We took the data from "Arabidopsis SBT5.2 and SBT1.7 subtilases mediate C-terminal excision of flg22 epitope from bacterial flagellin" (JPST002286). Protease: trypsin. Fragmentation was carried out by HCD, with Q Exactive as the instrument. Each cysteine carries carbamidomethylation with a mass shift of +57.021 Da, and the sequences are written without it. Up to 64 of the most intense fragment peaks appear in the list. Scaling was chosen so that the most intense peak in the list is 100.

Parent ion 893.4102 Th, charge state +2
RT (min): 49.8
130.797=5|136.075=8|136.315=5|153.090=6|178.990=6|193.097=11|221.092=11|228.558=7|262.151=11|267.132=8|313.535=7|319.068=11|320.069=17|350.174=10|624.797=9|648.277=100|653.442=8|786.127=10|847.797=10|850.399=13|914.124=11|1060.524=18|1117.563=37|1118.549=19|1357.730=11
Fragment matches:
y2 +SR	262.151
y9	1060.524
y11²⁺ +MG	624.797
b2 +GY	221.092
a2	193.097
immonium Y	136.075
Peptide: GYESTMGPIDESKESR [90%]
Modifications: none | Chemical formula: C73H116N20O30S | Calculated mass: 1784.7887 Da | Precursor error: +9.6 ppm | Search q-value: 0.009 | Measured neutral mass: 1784.806 Da | Stretches of unproven order: G1-Y2, E3-T5, M6-G7, P8-E14, S15-R16